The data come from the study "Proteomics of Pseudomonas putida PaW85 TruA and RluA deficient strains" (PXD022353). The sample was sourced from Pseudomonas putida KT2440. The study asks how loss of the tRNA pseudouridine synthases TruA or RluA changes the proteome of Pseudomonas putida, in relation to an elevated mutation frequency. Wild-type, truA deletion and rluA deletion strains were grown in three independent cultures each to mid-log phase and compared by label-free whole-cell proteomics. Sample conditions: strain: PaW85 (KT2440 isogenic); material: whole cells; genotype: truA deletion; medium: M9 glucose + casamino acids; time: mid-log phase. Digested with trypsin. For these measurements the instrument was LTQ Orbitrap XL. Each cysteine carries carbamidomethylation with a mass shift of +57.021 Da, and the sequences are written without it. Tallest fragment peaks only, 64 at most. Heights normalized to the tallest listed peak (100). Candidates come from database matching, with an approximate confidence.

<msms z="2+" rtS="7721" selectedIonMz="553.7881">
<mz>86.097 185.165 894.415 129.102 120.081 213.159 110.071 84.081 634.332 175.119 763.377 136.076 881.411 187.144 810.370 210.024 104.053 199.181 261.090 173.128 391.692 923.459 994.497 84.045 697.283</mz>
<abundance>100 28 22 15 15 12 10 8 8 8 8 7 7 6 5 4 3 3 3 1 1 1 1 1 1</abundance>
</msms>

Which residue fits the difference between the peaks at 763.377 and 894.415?
The step is 131.038; methionine (M) has residue mass 131.040 and matches it.

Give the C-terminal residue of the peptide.
R, that is, arginine.

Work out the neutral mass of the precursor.
It is 1105.562 Da, since (m/z − 1.00728) × 2 gives that value.

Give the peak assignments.
175.119 [y1], 634.332 [y5], 763.377 [y6], 894.415 [y7], 213.159 [b2], 185.165 [a2], 261.090 [int(ME)], 84.045 [Imm-E-H2O], 86.097 [Imm-L/I], 104.053 [Imm-M]

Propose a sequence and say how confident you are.
LVMEMINTR
Estimated confidence: very strong

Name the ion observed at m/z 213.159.
m/z 213.159 is labelled b2, which refers to the first 2 residues (LV), charge 1+.

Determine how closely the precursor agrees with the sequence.
A theoretical m/z of 553.7885 puts the error at -0.7 ppm.